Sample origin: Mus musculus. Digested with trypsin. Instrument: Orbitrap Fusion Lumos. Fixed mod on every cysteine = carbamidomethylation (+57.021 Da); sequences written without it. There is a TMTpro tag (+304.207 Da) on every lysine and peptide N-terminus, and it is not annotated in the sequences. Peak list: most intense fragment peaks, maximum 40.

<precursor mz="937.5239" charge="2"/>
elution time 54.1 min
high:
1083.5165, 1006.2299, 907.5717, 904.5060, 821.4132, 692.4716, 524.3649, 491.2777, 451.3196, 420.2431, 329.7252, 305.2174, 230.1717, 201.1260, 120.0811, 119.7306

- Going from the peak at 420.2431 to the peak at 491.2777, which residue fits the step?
  The spacing comes out at 71.0346. That corresponds to alanine (A), residue mass 71.0371.

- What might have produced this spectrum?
  DASGWFDVLQK [confident]

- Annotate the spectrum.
  120.08,imm F
305.22,whole tag
420.24,b1+
451.32,y1+
491.28,b2+
692.47,y3+
821.41,b5+
1083.52,b7+